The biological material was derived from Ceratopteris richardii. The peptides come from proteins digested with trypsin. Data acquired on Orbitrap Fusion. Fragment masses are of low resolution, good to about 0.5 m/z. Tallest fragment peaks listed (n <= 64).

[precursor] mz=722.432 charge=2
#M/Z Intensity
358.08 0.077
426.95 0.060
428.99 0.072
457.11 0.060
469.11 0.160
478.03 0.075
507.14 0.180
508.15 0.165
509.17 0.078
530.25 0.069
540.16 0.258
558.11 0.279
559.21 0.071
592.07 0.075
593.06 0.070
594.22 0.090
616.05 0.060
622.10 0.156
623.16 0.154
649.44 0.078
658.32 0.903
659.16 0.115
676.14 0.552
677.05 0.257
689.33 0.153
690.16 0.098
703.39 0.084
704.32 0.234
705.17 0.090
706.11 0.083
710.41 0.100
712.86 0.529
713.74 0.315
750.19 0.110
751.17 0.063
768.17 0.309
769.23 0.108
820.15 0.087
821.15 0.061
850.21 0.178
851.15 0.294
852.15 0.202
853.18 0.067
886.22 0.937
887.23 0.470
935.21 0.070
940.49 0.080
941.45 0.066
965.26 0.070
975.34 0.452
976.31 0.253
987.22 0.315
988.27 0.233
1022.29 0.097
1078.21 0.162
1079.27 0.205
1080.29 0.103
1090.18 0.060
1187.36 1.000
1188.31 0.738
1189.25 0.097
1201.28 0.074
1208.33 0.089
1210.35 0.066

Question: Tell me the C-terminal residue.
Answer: Lysine, i.e. K.

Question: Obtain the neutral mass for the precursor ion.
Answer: The m/z less the proton mass (1.00728), all multiplied by 2, is 1442.849 Da.

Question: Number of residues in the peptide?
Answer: Length: 13 residues.

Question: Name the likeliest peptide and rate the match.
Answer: KKPDPAIYLLASK (confident)

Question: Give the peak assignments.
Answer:
457.11	b8++
469.11	b4
594.22	y11++
658.32	y12++
750.19	b7
751.17	b7 13C
975.34	y9
976.31	y9 13C
1187.36	y11
1188.31	y11 13C
1210.35	b11

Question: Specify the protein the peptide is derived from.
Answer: Uncharacterized protein (KP509_26G047300, A0A8T2RKF7), residues 230 to 242.

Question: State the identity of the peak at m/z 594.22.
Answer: Peak m/z 594.22 -> y11++: the last 11 residues (PDPAIYLLASK), charge 2+.